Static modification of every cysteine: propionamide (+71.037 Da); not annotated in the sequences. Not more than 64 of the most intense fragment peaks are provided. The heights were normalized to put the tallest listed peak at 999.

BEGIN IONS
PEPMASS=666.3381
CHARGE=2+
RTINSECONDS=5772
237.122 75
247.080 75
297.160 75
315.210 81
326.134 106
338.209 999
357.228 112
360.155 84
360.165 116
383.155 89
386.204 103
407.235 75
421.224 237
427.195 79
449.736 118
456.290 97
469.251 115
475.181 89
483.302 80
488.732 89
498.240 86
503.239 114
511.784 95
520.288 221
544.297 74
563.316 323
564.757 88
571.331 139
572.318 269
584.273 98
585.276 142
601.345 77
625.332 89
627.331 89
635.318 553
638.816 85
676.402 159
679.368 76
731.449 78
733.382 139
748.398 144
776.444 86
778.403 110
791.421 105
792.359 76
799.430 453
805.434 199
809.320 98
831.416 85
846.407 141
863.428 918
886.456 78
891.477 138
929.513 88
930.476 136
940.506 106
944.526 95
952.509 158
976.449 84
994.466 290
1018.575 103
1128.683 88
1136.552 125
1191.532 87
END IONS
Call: [Gln->pyro-Glu]-QLLMDLDVVM[Oxidation]R 99%
Modifications: cyclisation to pyroglutamate on the N-terminus and oxidation on M10
Precursor mass error: -0.6 ppm
Explained intensity: 46%
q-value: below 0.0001
Protein: Dual specificity mitogen-activated protein kinase kinase 4 (MAP2K4, P45985)
Neutral mass: 1330.662 Da
Identified fragments: 338.209 b3, 360.155 LMD internal, 421.224 y3, 456.290 y4-CH4SO, 469.251 b4, 488.732 y8-H2O(2+), 520.288 y4, 584.273 b5, 635.318 y5, 748.398 y6, 799.430 y7-CH4SO, 846.407 y7-NH3, 863.428 y7, 976.449 y8-H2O, 994.466 y8

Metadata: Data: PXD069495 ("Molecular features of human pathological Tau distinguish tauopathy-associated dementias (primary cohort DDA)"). The sample was sourced from Homo sapiens. Conditions of this sample: material: cerebral cortex; clinical group: chronic traumatic encephalopathy; extract: sarkosyl-insoluble fraction. Protease: trypsin. The instrument used was timsTOF Pro.